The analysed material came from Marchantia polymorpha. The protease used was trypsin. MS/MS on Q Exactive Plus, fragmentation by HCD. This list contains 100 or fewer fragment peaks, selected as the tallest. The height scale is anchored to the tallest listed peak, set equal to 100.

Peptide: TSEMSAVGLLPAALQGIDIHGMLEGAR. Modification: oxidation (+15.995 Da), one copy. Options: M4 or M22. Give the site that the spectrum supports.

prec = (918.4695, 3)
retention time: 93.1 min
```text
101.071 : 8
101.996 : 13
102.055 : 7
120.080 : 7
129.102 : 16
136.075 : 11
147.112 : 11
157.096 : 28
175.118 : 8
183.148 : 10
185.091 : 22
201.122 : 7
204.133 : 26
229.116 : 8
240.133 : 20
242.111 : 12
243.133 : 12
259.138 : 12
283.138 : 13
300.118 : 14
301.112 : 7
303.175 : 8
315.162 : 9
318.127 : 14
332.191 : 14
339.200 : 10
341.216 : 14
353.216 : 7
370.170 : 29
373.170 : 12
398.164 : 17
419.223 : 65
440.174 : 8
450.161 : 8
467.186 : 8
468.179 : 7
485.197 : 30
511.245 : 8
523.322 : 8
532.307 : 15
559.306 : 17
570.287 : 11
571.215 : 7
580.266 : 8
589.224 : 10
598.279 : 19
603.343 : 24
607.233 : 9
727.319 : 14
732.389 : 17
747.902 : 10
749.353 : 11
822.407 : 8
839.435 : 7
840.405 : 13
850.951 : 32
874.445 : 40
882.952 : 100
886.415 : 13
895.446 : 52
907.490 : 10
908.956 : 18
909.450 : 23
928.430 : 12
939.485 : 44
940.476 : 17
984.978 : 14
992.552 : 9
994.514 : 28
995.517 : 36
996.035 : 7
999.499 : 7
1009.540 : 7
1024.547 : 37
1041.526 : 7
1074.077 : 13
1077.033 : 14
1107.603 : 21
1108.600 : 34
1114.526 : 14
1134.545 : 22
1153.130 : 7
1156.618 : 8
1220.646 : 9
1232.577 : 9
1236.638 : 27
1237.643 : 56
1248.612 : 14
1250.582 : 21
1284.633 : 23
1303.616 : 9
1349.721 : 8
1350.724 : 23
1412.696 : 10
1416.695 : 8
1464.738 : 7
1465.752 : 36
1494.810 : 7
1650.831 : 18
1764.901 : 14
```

On the basis of y17^2 at 882.952, y18^2 at 939.485 and y20^2 at 1024.547, the site that fits is M22, not M4. The modification is located at M22, i.e. TSEMSAVGLLPAALQGIDIHGM[Oxidation]LEGAR.

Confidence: 99%
Peak annotations: y17^2 at 882.952; y18^2 at 939.485; y17-NH3^2 at 874.445; y20^2 at 1024.547; y17-CH4SO^2 at 850.951; b20-NH3^2 at 994.514; y12 at 1284.633; int. PAA at 240.133; y16-NH3 at 1650.831; b3 at 318.127; y17 at 1764.901; b3-H2O at 300.118; y10 at 1114.526; int. AVGL at 341.216; y21^2 at 1074.077; y8 at 886.415; y7 at 749.353; y18-CH4SO^2 at 907.490; y13 at 1412.696; b6-H2O at 589.224; y20-CH4SO^2 at 992.552; int. SAVG at 315.162; b6 at 607.233; y1 at 175.118; y3 at 303.175; Q immonium at 101.071; y23^2 at 1153.130; y9 at 999.499; int. LPAA at 353.216; E immonium at 102.055; y19^2 at 996.035
Probably co-isolated: SPGQDIELVYEAISQGK, 2+, precursor 917.47. Ions: y1 at 147.112; b2 at 185.091; y2 at 204.133; b3 at 242.111; y3 at 332.191; b4 at 370.170; y4 at 419.223; b5 at 485.197; y5 at 532.307; b6 at 598.279; y6 at 603.343; b7 at 727.319; y7 at 732.389; b8 at 840.405; y8 at 895.446; y10 at 1107.603; y11 at 1236.638; y12 at 1349.721